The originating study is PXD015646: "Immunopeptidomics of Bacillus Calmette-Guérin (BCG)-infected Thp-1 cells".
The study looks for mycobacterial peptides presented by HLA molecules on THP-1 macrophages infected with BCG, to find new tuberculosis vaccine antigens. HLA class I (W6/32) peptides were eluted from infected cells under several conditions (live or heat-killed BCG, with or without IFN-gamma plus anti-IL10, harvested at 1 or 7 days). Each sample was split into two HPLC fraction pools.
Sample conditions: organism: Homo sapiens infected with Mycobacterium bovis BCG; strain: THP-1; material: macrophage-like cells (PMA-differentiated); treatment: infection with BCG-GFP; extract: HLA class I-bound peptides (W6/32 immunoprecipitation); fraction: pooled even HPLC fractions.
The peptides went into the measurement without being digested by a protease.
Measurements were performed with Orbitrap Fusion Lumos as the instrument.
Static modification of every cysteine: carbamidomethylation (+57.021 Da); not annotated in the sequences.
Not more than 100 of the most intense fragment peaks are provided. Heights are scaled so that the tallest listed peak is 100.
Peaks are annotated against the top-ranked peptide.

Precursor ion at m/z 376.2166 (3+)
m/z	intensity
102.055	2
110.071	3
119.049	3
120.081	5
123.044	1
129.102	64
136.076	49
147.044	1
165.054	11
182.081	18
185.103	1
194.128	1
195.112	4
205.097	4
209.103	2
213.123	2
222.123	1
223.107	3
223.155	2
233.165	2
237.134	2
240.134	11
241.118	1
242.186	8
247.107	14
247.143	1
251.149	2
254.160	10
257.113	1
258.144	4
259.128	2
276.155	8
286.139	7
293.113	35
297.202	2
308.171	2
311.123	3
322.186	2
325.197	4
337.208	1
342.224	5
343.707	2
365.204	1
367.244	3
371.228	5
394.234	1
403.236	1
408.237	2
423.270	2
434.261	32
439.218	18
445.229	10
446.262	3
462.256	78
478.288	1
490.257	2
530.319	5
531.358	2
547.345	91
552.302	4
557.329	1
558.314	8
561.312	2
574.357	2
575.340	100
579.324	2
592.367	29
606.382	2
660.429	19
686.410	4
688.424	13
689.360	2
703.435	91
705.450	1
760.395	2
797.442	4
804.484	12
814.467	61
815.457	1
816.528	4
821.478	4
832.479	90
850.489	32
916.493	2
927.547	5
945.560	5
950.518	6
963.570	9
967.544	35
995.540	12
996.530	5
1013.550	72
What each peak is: 102.055 imm E; 110.071 imm H; 136.076 imm Y; 182.081 y1; 293.113 y2-H2O; 311.123 y2; 322.186 int AHI; 325.197 int PRA; 365.204 int RAH; 367.244 b3; 371.228 int IKE; 439.218 y3; 462.256 int PRAH; 478.288 int RAHI; 547.345 a5; 552.302 y4; 557.329 b5-H2O; 558.314 b5-NH3; 575.340 b5; 660.429 a6; 688.424 b6; 689.360 y5; 703.435 int PRAHIK; 760.395 y6; 916.493 y7; 927.547 b8-H2O; 945.560 b8; 995.540 y8-H2O; 996.530 y8-NH3; 1013.550 y8
Best match: LPRAHIKEY, high
Modifications: none
Theoretical neutral mass: 1125.6295 Da
Intensity explained: 54%
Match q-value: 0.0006
Protein match: C-C motif chemokine 5 (CCL5, P13501)
Observed mass: 1125.628 Da
Order not fixed by the main ion series: none